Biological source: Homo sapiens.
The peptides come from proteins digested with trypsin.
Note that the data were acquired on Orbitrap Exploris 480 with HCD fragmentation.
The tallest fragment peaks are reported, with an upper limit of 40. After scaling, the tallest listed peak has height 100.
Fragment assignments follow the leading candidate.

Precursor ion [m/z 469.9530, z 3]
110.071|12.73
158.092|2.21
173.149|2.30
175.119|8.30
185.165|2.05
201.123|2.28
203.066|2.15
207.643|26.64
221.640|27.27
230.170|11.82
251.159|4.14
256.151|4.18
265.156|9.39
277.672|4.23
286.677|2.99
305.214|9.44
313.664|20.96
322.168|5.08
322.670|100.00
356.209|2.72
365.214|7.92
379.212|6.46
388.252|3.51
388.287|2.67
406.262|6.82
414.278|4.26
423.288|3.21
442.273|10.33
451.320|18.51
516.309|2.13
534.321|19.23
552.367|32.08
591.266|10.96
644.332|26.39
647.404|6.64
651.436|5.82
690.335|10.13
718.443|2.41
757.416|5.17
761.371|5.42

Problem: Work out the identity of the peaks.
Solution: 110.071 is imm. H; 201.123 is VT internal; 203.066 is SD internal; 221.640 is b1^2; 256.151 is b2-H2O^2; 265.156 is b2^2; 305.214 is whole tag; 313.664 is b3-H2O^2; 322.670 is b3^2; 379.212 is b4^2; 414.278 is a1; 442.273 is b1; 451.320 is y1; 552.367 is y2; 644.332 is b3; 651.436 is y3; 757.416 is b4

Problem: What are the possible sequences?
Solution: (+304.21)-HSDLVTK(+304.21) - almost certain, 99%
Probably co-isolated: (+304.21)-TQLAVC(+57.02)QQR, 3+, precursor 469.93. Ions: 175.119 is y1; 534.321 is b2; 591.266 is y4; 647.404 is b3; 690.335 is y5; 718.443 is b4; 761.371 is y6